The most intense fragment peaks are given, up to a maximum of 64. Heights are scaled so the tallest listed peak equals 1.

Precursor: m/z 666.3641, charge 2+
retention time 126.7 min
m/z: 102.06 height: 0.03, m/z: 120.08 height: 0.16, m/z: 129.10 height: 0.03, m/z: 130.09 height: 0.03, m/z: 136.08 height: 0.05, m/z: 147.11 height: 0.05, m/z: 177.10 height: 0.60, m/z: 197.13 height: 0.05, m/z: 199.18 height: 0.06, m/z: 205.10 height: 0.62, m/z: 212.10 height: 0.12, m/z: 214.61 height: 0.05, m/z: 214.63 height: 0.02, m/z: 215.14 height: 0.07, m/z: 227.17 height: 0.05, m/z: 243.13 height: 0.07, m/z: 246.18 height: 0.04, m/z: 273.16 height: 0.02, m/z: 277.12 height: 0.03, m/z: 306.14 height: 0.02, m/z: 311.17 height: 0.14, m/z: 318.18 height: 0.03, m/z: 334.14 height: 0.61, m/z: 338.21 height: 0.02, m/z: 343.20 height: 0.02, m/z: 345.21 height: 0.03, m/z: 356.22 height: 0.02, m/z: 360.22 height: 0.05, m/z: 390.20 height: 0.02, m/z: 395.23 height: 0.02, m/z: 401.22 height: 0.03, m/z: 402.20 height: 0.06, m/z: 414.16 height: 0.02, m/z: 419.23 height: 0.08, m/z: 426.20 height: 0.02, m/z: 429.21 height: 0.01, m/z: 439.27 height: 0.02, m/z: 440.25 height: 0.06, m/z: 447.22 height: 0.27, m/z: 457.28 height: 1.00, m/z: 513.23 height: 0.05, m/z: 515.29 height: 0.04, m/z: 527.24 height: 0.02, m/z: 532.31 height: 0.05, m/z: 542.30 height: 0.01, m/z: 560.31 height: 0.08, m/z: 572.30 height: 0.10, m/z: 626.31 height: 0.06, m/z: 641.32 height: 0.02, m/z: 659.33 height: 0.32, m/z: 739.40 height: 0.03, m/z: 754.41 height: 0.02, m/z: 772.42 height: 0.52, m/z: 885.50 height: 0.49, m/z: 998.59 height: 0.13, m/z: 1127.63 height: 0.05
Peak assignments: 147.11: y1 +K, 246.18: y2 +V, 360.22: y3 +N, 457.28: y4 +P, 572.30: y5 +D, 659.33: y6 +S, 772.42: y7 +L, 885.50: y8 +I, 998.59: y9 +I, 1127.63: y10 +E, 205.10: b2 +GF, 334.14: b3 +E, 447.22: b4 +I, 560.31: b5 +I, 129.10: y1-18, 130.09: y1-17, 343.20: y3-17, 439.27: y4-18, 440.25: y4-17, 641.32: y6-18, 754.41: y7-18, 429.21: b4-18, 542.30: b5-18, 177.10: a2, 306.14: a3, 419.23: a4, 532.31: a5, 199.18: int. II-28, 212.10: int. PN, 215.14: int. EI-28, 227.17: int. II, 243.13: int. EI, 277.12: int. FE, 311.17: int. PNV, 338.21: int. EII-18, 356.22: int. EII, 390.20: int. FEI, 414.16: int. SDPN, 426.20: int. DPNV, 102.06: immonium E, 120.08: immonium F
Putative peptide: GFEIILSDPNVK [99%]
Modified residues: none
Formula: C61H98N14O19
Error: +0.3 ppm
Intensity explained: 92%
Measured neutral mass: 1330.714 Da
Order not fixed by the main ion series: G1-F2

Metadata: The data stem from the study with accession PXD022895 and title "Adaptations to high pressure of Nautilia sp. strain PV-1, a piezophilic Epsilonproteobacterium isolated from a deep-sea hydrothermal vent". The sample was sourced from Nautilia sp. PV-1. Experimental condition: strain: PV-1; material: cells; genome: NZ_CP026530. Protease: trypsin. For these measurements the instrument was Q Exactive HF.